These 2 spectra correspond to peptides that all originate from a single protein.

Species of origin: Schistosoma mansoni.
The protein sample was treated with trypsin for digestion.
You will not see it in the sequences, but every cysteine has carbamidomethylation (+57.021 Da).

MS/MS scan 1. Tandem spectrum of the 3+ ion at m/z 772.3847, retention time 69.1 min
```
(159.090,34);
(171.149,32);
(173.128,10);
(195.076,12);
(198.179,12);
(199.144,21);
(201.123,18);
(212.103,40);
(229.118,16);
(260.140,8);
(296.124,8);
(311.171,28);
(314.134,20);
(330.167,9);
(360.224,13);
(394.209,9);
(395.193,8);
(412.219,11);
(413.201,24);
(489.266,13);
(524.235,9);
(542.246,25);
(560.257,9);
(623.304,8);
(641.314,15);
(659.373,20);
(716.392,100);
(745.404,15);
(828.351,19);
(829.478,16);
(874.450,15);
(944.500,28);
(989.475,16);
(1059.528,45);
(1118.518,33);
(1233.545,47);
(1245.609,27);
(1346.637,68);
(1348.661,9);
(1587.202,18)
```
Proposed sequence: ETTVEVPNVTWDDIGGLENVK (prob. 99%)
What each peak is:
```
(159.090,34) imm(W);
(171.149,32) n/a;
(173.128,10) int(TV-CO);
(195.076,12) n/a;
(198.179,12) n/a;
(199.144,21) n/a;
(201.123,18) int(TV);
(212.103,40) int(PN);
(229.118,16) int(VE);
(260.140,8) n/a;
(296.124,8) n/a;
(311.171,28) int(VPN);
(314.134,20) b3-H2O;
(330.167,9) int(TVE);
(360.224,13) y3;
(394.209,9) n/a;
(395.193,8) n/a;
(412.219,11) int(PNVT);
(413.201,24) b4-H2O;
(489.266,13) y4;
(524.235,9) n/a;
(542.246,25) b5-H2O;
(560.257,9) b5;
(623.304,8) y11 2+;
(641.314,15) b6-H2O;
(659.373,20) y6;
(716.392,100) y7;
(745.404,15) n/a;
(828.351,19) n/a;
(829.478,16) y8;
(874.450,15) n/a;
(944.500,28) y9;
(989.475,16) n/a;
(1059.528,45) y10;
(1118.518,33) n/a;
(1233.545,47) n/a;
(1245.609,27) y11;
(1346.637,68) n/a;
(1348.661,9) n/a;
(1587.202,18) n/a
```

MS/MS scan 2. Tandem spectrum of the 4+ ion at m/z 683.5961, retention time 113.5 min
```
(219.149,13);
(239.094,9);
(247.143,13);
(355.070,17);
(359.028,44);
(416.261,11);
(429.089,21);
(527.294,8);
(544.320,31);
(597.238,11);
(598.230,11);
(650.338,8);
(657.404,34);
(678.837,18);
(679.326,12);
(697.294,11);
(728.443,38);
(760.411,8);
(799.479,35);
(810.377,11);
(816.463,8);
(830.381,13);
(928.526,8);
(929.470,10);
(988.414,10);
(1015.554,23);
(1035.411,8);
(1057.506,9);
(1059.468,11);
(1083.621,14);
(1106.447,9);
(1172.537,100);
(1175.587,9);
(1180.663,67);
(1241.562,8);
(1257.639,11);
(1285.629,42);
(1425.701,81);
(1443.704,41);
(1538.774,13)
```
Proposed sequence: IANEAHGHVGADLASLCSEAALQQIR (prob. 99%)
What each peak is:
```
(219.149,13) n/a;
(239.094,9) n/a;
(247.143,13) n/a;
(355.070,17) n/a;
(359.028,44) n/a;
(416.261,11) y3;
(429.089,21) n/a;
(527.294,8) y4-NH3;
(544.320,31) y4;
(597.238,11) n/a;
(598.230,11) n/a;
(650.338,8) n/a;
(657.404,34) y5;
(678.837,18) b14 2+;
(679.326,12) n/a;
(697.294,11) n/a;
(728.443,38) y6;
(760.411,8) n/a;
(799.479,35) y7;
(810.377,11) n/a;
(816.463,8) n/a;
(830.381,13) b8;
(928.526,8) y8;
(929.470,10) b9;
(988.414,10) n/a;
(1015.554,23) y9;
(1035.411,8) n/a;
(1057.506,9) b11;
(1059.468,11) n/a;
(1083.621,14) n/a;
(1106.447,9) n/a;
(1172.537,100) b12;
(1175.587,9) y10;
(1180.663,67) n/a;
(1241.562,8) n/a;
(1257.639,11) a13;
(1285.629,42) b13;
(1425.701,81) b15-H2O;
(1443.704,41) b15;
(1538.774,13) b16-H2O
```

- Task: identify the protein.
  vesicle-fusing ATPase (G4M0P7).

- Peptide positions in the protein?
  IANEAHGHVGADLASLCSEAALQQIR (396-421), ETTVEVPNVTWDDIGGLENVK (463-483).

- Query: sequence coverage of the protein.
  47 out of 803 residues (6%).